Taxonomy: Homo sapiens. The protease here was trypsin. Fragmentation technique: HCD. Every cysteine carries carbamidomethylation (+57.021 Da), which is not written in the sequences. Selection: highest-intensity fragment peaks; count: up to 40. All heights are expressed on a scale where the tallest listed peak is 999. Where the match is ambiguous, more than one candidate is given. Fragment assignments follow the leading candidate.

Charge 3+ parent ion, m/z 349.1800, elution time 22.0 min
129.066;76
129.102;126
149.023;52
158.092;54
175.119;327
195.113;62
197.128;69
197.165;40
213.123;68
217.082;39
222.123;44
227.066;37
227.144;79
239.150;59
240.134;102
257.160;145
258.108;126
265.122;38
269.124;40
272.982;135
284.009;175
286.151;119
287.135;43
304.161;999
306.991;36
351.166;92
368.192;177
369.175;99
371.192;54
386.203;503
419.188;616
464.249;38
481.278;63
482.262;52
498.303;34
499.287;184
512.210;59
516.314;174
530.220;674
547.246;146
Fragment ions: 158.092 is y1-NH3 | 175.119 is y1 | 239.150 is b2-H2O | 240.134 is b2-NH3 | 257.160 is b2 | 258.108 is int(QE) | 265.122 is y4-H2O 2+ | 286.151 is y2-H2O | 287.135 is y2-NH3 | 304.161 is y2 | 368.192 is b3-H2O | 369.175 is b3-NH3 | 371.192 is int(QEL) | 386.203 is b3 | 419.188 is y3 | 481.278 is b4-H2O | 482.262 is b4-NH3 | 499.287 is b4 | 530.220 is y4-NH3 | 547.246 is y4
Candidate peptides:
  KQELQDER (99%)
Modifications: none
Formula: C42H72N14O17
Precursor mass error: -1.7 ppm
Matched intensity: 76%
Cleavages seen: 6 of 7
Measured neutral mass: 1044.518 Da
Residues the ladder does not order: K1-Q2